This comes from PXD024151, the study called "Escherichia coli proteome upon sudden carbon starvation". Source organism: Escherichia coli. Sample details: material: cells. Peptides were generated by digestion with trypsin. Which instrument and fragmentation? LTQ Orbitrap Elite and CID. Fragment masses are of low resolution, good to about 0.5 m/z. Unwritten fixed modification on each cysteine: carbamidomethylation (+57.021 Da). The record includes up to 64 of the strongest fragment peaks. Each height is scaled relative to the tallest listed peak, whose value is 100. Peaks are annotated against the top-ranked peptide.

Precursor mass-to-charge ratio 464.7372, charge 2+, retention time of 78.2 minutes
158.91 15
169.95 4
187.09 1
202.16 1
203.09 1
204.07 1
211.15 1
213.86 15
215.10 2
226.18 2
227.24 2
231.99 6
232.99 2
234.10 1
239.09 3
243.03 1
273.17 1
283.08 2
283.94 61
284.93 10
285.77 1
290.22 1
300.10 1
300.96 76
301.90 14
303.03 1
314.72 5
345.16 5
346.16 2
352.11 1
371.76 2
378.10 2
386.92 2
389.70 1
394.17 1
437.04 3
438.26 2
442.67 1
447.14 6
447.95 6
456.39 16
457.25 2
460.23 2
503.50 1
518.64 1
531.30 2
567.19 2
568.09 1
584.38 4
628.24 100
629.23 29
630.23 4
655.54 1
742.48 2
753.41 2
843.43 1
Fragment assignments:
y_2 +GR: 231.99
y_3 +L: 345.16
y_4 +D: 460.23
y_6 +PA: 628.24
y_6^2+: 314.72
y_7^2+ +N: 371.76
b_2 +WN: 300.96
b_5 +PAD: 584.38
y_2-18: 213.86
b_2-17: 283.94
b_5-17: 567.19
b_5-17 M+1: 568.09
y_6 M+1: 629.23
Match: WNPADLGR, 99%
Modifications: none | Precursor error: +3.9 ppm | Bonds covered: 5 of 7 | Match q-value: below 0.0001 | Taxon: Escherichia coli | Measured neutral mass: 927.460 Da | Order not fixed by the main ion series: P3-A4, G7-R8